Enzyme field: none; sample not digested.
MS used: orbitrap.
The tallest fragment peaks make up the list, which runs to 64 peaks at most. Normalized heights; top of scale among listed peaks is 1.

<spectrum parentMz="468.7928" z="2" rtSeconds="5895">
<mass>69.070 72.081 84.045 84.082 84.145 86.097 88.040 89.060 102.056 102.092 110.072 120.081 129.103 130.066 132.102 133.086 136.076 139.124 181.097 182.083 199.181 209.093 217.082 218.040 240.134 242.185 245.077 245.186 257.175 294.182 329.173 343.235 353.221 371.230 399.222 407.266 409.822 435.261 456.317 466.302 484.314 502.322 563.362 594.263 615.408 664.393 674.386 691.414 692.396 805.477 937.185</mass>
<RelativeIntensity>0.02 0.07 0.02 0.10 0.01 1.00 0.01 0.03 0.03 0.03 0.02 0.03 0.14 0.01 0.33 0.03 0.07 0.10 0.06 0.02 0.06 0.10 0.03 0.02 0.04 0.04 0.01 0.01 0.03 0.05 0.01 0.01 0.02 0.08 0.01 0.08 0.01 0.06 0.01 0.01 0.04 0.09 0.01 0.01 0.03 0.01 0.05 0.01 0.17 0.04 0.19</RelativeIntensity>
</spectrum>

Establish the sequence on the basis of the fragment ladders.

Charge 2+ and m/z 468.7928 put the neutral mass of the precursor at 935.571 Da.

y ions: C-terminus first, starting mass water plus a proton (19.018):
y1 132.102: +113.084 = L/I
y2 245.186: +113.084 = L/I
y4 502.322: +257.136 = perhaps A + W, or E + K, or R + T (order unknown)
y5 615.408: +113.086 = L/I
Delta mass, final y ion to intact peptide (MH+): 321.17 = a gap, not read here

b ladder from the N-terminus, baseline proton = 1.007:
b2 209.093: +208.086 = perhaps A + H (order unknown)
b4 435.261: +226.168 = tentatively L/I + L/I
b5 563.362: +128.101 = K
b6 692.396: +129.034 = E
b7 805.477: +113.081 = L/I
Subtract the last b ion from the whole peptide (MH+, less water): 113.09 = L/I

Across the two ladders, b 209.093 to the complement of y 615.408: 113.08 = L/I

Reading, N- to C-terminus: [208.086]LLKELL (unresolved stretches are given as masses). L stands for leucine or isoleucine, which have the same mass.

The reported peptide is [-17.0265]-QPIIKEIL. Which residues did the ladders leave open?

- [-17.0265]-QP: calculated 208.085, observed 208.086
Calculated mass 935.569 Da; observed 935.571 Da.

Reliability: almost certain
Assignments:
86.097  imm L/I
132.102  y1
692.396  b6
209.093  b2
84.082  imm K-NH3
502.322  y4
407.266  a4
371.230  IKE internal
181.097  a2
435.261  b4
294.182  a3
674.386  b6-H2O
484.314  y4-H2O
242.185  IK internal
805.477  b7
615.408  y5
102.056  imm E
84.045  a1
353.221  IKE-H2O internal
245.186  y2
563.362  b5